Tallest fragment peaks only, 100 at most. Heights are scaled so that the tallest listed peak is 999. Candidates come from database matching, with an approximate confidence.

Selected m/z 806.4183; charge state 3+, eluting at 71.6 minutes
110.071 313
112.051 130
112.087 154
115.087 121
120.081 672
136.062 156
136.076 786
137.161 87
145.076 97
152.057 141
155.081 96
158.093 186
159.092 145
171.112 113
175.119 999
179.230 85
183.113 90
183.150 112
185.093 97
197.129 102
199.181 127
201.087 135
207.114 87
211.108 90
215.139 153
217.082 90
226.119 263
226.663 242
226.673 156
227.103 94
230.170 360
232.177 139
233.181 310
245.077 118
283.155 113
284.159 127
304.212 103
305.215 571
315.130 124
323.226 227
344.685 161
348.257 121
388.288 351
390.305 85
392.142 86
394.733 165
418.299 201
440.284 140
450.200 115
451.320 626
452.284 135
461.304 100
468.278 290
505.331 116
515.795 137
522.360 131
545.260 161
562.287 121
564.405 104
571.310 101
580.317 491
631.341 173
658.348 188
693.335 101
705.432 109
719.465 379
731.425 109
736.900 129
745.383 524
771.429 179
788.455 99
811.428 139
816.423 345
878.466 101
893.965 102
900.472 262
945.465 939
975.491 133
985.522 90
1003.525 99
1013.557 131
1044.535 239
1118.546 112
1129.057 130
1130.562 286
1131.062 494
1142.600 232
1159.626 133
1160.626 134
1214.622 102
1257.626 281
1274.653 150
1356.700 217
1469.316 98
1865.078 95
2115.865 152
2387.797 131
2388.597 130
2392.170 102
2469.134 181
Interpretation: (tmtpro)-YYGGAEVVDEIELLCQRR
Confidence: 99%
Elemental formula: C100[13C]7H170N26[15N]2O33S; Monoisotopic mass: 2416.2381 Da; Error: -2.1 ppm; Matched intensity: 47%; Measured neutral mass: 2416.233 Da; Order not shown by the fragments: I11-E12, C15-R17
Assignments: imm(R-NH3) at 112.09 | imm(Y) at 136.08 | y1-NH3+ at 158.09 | y1+ at 175.12 | internal AE at 201.09 | internal DE-CO at 217.08 | internal DE at 245.08 | whole tag at 305.22 | internal GGAE at 315.13 | y6++ at 394.73 | a1+ at 440.28 | b1+ at 468.28 | y8++ at 515.80 | y4-NH3+ at 545.26 | y4+ at 562.29 | y9-H2O++ at 571.31 | y9++ at 580.32 | b2+ at 631.34 | y5-NH3+ at 658.35 | y12++ at 736.90 | b4+ at 745.38 | y6-NH3+ at 771.43 | y6+ at 788.46 | b5+ at 816.42 | y16++ at 893.97 | y7-NH3+ at 900.47 | b6+ at 945.47 | y17++ at 975.49 | y8-NH3+ at 1013.56 | b7+ at 1044.54 | y9-NH3+ at 1142.60 | y9+ at 1159.63 | y9+ M+1 at 1160.63 | y10-NH3+ at 1257.63 | y10+ at 1274.65 | y11-NH3+ at 1356.70

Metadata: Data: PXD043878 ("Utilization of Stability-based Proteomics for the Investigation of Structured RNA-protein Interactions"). The sample was taken from Homo sapiens. Sample details: strain: LNCaP; material: nuclear lysate. Proteolytic enzyme: trypsin. Instrument: Orbitrap Exploris 480, HCD.